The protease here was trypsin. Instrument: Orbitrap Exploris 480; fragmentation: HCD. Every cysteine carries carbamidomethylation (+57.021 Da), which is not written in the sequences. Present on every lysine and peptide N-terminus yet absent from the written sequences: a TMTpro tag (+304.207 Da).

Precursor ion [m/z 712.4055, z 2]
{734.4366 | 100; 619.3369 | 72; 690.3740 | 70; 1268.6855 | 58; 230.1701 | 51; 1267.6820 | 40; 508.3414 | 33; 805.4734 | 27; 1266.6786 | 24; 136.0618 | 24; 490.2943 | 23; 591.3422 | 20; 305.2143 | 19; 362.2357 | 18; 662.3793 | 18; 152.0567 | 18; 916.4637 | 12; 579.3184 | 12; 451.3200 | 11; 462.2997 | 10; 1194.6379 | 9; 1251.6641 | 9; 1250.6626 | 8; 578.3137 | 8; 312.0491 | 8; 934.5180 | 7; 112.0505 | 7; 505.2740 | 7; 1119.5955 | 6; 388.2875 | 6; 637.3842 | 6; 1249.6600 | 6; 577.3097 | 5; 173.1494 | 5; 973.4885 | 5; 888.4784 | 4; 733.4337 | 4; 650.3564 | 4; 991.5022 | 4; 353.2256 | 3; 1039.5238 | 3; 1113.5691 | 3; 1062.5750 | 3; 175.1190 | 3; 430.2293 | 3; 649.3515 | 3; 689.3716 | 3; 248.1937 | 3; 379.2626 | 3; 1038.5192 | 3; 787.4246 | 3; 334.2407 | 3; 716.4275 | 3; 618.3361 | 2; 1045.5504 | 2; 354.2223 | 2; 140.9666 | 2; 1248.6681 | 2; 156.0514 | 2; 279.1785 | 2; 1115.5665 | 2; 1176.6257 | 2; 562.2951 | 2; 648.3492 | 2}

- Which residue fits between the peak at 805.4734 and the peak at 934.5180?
  Here the gap is 129.0446, a match for glutamate (E) with its residue mass of 129.0426.

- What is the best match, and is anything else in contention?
  GQEAPEGK
Confidence in the match: 0.99
Other contenders: none

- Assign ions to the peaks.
  305.2143	tag ion
334.2407	a1
362.2357	b1
451.3200	y1
462.2997	a2
490.2943	b2
508.3414	y2
591.3422	a3
619.3369	b3
637.3842	y3
662.3793	a4
690.3740	b4
716.4275	y4-H2O
734.4366	y4
787.4246	b5
805.4734	y5
888.4784	a6
916.4637	b6
934.5180	y6
973.4885	b7
1045.5504	y7-NH3
1062.5750	y7